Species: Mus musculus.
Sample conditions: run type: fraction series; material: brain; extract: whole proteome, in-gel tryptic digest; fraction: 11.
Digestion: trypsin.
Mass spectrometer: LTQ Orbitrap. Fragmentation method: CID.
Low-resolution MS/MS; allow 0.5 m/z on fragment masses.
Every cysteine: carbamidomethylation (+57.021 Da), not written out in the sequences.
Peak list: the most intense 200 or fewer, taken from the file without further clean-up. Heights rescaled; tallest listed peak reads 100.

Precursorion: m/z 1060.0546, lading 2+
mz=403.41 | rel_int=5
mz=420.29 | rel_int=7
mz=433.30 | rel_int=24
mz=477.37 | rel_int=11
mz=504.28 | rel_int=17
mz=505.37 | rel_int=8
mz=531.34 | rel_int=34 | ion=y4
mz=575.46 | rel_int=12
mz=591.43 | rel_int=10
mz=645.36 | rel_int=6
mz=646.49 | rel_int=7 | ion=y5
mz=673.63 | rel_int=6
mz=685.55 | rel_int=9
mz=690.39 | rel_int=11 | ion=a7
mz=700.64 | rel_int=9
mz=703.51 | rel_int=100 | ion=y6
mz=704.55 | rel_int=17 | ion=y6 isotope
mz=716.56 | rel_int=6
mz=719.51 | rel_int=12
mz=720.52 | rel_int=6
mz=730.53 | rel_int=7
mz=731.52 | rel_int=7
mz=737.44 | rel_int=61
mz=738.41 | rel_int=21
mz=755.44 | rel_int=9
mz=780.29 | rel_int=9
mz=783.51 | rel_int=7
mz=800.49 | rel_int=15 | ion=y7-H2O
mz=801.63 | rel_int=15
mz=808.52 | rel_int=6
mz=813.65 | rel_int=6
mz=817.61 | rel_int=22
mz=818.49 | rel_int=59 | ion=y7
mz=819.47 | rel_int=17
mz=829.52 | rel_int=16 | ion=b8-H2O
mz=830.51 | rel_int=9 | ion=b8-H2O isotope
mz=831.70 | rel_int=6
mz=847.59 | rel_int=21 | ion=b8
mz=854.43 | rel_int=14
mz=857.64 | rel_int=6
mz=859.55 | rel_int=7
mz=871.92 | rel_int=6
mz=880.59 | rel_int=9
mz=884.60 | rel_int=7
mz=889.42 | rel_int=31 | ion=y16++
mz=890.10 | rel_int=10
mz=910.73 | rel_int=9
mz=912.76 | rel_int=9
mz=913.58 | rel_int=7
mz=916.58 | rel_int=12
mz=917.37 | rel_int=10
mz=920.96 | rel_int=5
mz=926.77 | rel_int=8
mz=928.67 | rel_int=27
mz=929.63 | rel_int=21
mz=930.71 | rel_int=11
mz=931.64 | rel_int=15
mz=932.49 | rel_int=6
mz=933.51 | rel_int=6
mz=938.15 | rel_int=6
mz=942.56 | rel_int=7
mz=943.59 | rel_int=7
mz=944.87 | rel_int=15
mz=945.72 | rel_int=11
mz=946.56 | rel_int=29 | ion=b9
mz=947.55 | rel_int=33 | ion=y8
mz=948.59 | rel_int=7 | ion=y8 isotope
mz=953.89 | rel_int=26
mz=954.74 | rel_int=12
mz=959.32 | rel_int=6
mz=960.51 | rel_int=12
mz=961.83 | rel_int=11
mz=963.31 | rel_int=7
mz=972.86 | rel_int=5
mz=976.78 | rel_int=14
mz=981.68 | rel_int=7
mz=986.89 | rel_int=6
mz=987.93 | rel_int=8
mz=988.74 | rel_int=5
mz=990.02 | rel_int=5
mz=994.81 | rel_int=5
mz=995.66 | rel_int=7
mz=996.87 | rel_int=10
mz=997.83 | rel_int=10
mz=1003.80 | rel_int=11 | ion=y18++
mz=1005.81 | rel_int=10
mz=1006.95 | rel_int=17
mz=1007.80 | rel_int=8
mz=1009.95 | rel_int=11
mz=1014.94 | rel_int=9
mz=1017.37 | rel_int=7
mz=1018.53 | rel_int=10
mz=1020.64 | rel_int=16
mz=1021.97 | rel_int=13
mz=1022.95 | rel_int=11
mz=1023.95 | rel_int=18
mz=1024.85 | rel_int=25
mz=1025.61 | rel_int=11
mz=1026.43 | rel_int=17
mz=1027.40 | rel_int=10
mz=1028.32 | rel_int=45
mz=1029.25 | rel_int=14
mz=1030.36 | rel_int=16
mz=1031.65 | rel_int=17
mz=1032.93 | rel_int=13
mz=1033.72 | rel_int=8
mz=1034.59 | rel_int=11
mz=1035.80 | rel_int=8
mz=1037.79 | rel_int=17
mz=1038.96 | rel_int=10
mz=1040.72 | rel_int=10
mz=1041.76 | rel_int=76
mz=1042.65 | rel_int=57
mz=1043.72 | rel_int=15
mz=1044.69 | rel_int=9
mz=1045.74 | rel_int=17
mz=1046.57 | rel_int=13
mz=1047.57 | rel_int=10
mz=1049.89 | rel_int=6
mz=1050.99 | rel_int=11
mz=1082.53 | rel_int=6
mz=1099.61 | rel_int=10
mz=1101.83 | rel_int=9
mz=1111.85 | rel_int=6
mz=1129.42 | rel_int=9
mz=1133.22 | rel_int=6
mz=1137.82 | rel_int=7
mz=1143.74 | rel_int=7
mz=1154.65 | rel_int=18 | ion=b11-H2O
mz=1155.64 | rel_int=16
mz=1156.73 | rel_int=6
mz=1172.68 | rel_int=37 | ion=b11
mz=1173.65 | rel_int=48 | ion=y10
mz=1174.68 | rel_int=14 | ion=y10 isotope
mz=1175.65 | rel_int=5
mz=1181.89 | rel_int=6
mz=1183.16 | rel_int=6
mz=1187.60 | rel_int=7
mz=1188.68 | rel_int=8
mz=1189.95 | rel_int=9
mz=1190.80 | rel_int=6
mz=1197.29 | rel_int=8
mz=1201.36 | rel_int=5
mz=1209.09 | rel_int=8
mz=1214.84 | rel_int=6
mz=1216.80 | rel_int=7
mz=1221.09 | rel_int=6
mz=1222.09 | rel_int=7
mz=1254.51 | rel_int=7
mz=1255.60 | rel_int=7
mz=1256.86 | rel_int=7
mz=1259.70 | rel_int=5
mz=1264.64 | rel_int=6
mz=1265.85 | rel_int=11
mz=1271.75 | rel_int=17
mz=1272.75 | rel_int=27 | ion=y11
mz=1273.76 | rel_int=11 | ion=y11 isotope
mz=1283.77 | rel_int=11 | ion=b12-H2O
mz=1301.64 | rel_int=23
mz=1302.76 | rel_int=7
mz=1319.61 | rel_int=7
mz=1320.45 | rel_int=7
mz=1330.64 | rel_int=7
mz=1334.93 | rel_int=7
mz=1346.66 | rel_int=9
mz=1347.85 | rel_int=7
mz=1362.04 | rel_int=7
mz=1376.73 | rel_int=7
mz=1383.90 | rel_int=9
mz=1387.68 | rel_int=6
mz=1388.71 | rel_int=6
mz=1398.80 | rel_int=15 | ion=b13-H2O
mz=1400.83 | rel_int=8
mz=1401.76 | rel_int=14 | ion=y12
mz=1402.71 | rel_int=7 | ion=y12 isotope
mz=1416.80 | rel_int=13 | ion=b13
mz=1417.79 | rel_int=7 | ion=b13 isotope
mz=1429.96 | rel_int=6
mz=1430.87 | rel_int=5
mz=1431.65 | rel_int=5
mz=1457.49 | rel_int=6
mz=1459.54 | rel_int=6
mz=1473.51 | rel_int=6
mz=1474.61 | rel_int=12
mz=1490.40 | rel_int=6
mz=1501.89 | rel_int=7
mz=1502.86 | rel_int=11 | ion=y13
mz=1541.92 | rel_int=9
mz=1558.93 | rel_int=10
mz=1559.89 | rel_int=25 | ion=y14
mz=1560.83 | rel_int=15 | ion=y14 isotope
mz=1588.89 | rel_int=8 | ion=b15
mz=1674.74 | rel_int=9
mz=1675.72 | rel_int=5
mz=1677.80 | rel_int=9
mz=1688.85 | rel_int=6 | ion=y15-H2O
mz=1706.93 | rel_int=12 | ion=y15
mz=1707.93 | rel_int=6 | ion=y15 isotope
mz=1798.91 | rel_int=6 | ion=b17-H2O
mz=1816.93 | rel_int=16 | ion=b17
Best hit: IVEAFGTEVLLEN[Deamidated]GDIDRK
Probability correct: 99%
Modified residues: deamidation on N13
Molecular formula: C93H151N23O33
Cleavages seen: 14 of 18
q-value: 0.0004
Source protein: Dephospho-CoA kinase domain-containing protein (Dcakd, Q8BHC4)
Position in protein: 49-67
Order not fixed by the main ion series: V2-E3, I16-D17, R18-K19